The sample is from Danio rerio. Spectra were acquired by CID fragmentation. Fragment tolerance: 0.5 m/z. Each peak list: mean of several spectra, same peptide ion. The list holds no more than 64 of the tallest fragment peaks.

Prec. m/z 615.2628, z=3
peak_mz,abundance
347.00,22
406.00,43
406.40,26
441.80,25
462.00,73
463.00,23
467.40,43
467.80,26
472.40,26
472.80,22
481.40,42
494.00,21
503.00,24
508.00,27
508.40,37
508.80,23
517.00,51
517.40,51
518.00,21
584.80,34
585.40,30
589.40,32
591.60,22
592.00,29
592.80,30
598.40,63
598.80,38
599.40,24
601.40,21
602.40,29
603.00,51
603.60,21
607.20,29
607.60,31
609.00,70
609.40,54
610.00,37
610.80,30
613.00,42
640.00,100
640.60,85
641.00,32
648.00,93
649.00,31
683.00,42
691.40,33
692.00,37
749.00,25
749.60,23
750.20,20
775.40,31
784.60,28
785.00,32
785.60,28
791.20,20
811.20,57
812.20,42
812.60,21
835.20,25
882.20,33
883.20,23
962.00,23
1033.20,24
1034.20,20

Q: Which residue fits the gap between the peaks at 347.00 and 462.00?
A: Taking the difference yields 115.00, in agreement with aspartate (D), residue mass 115.03.

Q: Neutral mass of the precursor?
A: The value is 1842.767 Da, the product of (m/z − 1.00728) and 3.

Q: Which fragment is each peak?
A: y5 648.00 | y4 462.00 | y6 811.20 | prec-H2O+++ 609.40 | b9++ 517.40 | b8++ 481.40 | b10++ 598.80 | b11++ 692.00 | y7 882.20 | b13++ 785.00 | y5 isotope 649.00 | b9-H2O++ 508.00 | y7++ 441.80 | b12++ 749.00 | b14++ 835.20 | b9 1033.20 | y7 isotope 883.20 | b8 962.00 | y4 isotope 463.00 | y3 347.00

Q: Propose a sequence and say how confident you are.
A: C(+57.02)M(+15.99)THTDSIAYWDATR
Posterior probability: 0.99

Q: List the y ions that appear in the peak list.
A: y3, y4, y5, y6 and y7.